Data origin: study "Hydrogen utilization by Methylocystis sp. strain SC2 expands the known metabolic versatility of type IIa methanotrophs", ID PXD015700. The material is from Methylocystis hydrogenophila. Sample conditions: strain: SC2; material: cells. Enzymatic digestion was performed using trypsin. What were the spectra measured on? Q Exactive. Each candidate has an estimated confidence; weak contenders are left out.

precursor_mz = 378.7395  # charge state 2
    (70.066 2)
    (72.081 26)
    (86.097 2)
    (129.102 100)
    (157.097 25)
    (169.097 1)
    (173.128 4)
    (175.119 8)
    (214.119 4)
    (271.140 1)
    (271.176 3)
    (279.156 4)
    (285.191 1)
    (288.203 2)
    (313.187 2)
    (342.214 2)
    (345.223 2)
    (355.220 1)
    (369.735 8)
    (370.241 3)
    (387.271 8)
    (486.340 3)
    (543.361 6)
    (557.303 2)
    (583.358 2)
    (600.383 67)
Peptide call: GVGGVVLR
Estimated probability: 65%
Not ruled out: GVGGVVIR (prob. 35%)
These differ only by I and L, which have the same mass.
Measured neutral mass: 755.464 Da
Peak assignments, taking the likeliest candidate: 72.081 -> Imm-V, 86.097 -> Imm-L/I, 129.102 -> a2, 157.097 -> b2, 175.119 -> y1, 214.119 -> b3, 271.140 -> b4, 271.176 -> y2-NH3, 288.203 -> y2, 313.187 -> internal VGGV, 369.735 -> parent-H2O++, 370.241 -> y3-NH3, 387.271 -> y3, 486.340 -> y4, 543.361 -> y5, 583.358 -> y6-NH3, 600.383 -> y6